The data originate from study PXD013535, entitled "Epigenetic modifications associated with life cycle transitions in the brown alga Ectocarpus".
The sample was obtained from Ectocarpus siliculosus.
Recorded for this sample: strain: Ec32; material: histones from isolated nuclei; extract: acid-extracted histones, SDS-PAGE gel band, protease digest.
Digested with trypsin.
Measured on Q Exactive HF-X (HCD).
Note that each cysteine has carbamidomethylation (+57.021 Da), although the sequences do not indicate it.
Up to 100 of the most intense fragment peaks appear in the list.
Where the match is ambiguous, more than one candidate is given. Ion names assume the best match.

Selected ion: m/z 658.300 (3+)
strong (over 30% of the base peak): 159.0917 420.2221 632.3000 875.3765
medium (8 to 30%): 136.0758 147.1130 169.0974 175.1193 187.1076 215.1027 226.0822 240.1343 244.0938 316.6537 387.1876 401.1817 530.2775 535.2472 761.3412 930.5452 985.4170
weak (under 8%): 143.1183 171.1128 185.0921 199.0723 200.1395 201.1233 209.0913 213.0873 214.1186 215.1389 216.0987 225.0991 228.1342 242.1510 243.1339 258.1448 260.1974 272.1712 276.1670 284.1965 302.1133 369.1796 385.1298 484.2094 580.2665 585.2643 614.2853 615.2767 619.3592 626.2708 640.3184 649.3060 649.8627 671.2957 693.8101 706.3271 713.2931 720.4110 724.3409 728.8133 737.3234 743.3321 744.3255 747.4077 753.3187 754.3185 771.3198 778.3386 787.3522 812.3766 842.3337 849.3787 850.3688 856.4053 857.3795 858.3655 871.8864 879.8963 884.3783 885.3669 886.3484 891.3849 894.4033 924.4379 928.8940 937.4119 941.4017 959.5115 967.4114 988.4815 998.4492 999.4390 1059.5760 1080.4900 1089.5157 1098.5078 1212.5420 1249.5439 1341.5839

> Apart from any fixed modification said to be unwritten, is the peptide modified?
No, none to report.

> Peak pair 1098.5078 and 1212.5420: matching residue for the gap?
Gap of 114.0342 observed, consistent with residue mass 114.0429 for asparagine (N).

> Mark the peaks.
175.1193  y1 +R
276.1670  y2 +T
420.2221  y4 +GS
535.2472  y5 +D
632.3000  y6 +P
316.6537  y6^2+
761.3412  y7 +E
875.3765  y8 +N
988.4815  y9 +I
1089.5157  y10 +T
1249.5439  y11 +C
693.8101  y12^2+ +H
737.3234  y13^2+ +S
879.8963  y15^2+ +WV
937.4119  y16^2+ +D
215.1027  b2 +VD
401.1817  b3 +W
724.3409  b6 +VSH
884.3783  b7 +C
985.4170  b8 +T
1098.5078  b9 +I
1212.5420  b10 +N
1341.5839  b11 +E
671.2957  b11^2+
614.2853  y6-H2O
615.2767  y6-NH3
743.3321  y7-H2O
744.3255  y7-NH3
857.3795  y8-H2O
858.3655  y8-NH3
728.8133  y13-NH3^2+
778.3386  y14-NH3^2+
928.8940  y16-NH3^2+
706.3271  b6-H2O
967.4114  b8-H2O
484.2094  b8-H2O^2+
1080.4900  b9-H2O
891.3849  b16-NH3^2+
187.1076  a2
185.0921  internal PD-CO
200.1395  internal IN-CO
213.0873  internal PD
215.1389  internal TI
216.0987  internal NE-CO
225.0991  internal SH
226.0822  internal NE-H2O
228.1342  internal IN
244.0938  internal NE
302.1133  internal DW
385.1298  internal SHC
159.0917  Imm-W

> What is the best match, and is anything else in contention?
VDWVSHCTINEPDGSTR [99%]

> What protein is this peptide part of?
Uncharacterized protein (Esi_0022_0102, D8LIG6), residues 203 to 219.

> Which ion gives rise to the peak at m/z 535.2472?
Identity of m/z 535.2472: y5 - the last 5 residues (DGSTR), charge 1+.